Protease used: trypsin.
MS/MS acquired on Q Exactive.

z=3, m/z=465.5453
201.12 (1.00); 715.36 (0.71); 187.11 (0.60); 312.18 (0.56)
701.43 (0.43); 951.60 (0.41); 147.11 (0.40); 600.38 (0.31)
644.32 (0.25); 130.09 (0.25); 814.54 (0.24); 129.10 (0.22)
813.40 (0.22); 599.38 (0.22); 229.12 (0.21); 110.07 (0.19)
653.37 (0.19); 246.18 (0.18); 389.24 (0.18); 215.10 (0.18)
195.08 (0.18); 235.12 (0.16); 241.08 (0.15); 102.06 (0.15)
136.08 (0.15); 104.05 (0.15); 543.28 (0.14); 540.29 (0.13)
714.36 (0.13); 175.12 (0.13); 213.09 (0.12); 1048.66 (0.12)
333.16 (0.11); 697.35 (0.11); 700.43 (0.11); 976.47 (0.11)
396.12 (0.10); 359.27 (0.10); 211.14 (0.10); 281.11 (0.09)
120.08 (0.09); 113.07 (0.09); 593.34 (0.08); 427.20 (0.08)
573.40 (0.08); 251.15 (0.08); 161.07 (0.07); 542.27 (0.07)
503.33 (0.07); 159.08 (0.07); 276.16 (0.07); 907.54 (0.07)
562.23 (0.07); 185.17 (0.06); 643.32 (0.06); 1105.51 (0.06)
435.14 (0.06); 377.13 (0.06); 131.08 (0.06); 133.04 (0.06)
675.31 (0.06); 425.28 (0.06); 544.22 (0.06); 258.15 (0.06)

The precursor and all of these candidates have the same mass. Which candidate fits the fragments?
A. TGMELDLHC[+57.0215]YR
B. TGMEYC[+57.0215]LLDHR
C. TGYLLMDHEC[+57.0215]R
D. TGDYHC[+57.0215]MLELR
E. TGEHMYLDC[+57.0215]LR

The answer is TGMEYC[+57.0215]LLDHR, option B. Count the b and y ions that match: 4 for A, 9 for B, 2 for C, 2 for D and 2 for E.

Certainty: firm
Labelled peaks: [(102.06, "E immonium"), (104.05, "M immonium"), (110.07, "H immonium"), (131.08, "a2"), (133.04, "C(cam) immonium"), (136.08, "Y immonium"), (159.08, "b2"), (175.12, "y1"), (312.18, "y2"), (427.20, "y3"), (540.29, "y4"), (653.37, "y5"), (813.40, "y6"), (976.47, "y7"), (1105.51, "y8")]